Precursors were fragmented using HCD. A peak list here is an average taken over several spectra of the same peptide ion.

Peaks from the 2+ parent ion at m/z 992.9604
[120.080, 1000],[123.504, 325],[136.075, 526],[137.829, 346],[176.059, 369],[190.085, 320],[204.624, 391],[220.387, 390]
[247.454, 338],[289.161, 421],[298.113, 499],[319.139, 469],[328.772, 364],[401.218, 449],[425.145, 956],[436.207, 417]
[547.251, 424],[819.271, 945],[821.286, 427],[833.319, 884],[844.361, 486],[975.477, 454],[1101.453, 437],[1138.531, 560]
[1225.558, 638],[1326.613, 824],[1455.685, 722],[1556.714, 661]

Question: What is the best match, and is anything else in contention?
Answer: PPSFTETSYVTEVEENR [high]

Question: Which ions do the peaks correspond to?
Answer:
289.161 y2
547.251 y4
975.477 y8
1138.531 y9
1225.558 y10
1326.613 y11
1455.685 y12
1556.714 y13
120.080 F immonium
136.075 Y immonium

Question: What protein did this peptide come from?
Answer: Desmocollin-1 (DSC1, Q08554), residues 351 to 367.

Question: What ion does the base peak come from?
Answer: Identity of m/z 120.080: F immonium - the immonium ion of phenylalanine.

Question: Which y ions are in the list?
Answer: y2, y4, y8, y9, y10, y11, y12 and y13.